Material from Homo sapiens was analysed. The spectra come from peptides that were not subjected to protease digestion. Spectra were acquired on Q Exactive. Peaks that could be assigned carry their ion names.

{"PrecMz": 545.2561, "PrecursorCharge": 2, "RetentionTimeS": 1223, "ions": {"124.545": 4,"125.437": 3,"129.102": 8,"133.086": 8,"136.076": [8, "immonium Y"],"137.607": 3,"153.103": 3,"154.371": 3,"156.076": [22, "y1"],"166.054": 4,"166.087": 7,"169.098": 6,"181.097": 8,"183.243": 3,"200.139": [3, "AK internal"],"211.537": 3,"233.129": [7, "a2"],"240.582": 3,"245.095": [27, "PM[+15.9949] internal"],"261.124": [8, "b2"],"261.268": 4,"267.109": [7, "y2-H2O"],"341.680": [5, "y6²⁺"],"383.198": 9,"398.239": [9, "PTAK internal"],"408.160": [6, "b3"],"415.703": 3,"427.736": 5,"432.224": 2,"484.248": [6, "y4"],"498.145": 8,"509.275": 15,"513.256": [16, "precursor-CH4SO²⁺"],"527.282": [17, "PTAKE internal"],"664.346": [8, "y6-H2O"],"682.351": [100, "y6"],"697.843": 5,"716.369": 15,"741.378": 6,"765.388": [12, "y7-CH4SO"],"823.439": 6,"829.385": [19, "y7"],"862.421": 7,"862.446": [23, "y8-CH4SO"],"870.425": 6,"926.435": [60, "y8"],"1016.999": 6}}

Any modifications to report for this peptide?
Yes, it has oxidation on M3.

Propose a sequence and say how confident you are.
  YPM[+15.9949]PTAKEH (prob. 99%)

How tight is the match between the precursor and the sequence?
Theory gives m/z 545.2553; the error is then +1.4 ppm.

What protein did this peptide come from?
Ankyrin repeat domain-containing protein 17 (ANKRD17, O75179), residues 2029 to 2037.

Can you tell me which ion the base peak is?
At m/z 682.351 the ion is y6, which denotes the last 6 residues (PTAKEH), charge 1+.

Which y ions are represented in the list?
y1, y4, y6, y7 and y8.